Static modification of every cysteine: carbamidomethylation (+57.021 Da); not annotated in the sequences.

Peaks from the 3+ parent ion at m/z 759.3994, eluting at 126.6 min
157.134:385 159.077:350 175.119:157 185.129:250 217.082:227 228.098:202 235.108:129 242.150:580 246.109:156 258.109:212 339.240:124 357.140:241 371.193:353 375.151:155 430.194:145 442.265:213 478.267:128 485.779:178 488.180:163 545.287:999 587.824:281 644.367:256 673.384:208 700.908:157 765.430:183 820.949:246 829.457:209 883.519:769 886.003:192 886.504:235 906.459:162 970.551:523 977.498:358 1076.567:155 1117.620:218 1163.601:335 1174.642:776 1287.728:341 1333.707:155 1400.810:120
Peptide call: TGSEMLQELLGFSPLKPLCR, 99%
Mods: only the fixed ones | Elemental formula: C100H166N26O30S2 | Calculated mass: 2275.1705 Da | Matched intensity: 83% | Cleavages seen: 15 of 19 | Observed mass: 2275.176 Da
Fragment matches: y1 (175.119); y4 (545.287); y5 (673.384); y7 (883.519); y7^2 (442.265); y8 (970.551); y8^2 (485.779); y9 (1117.620); y10 (1174.642); y10^2 (587.824); y11 (1287.728); y11^2 (644.367); y12 (1400.810); y12^2 (700.908); y13^2 (765.430); y14^2 (829.457); y15^2 (886.003); b2 (159.077); b3 (246.109); b4 (375.151); y14-NH3^2 (820.949); b3-H2O (228.098); b4-H2O (357.140); b5-H2O (488.180); b17-NH3^2 (906.459); internal SE (217.082); internal FS (235.108); internal LQ (242.150); internal QE (258.109); internal PLK (339.240); internal LQE (371.193); y15^2 iso1 (886.504)

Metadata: Origin (species): Mus musculus. Recorded for this sample: genotype: wild type. Digestion enzyme: trypsin. Fragmentation: HCD.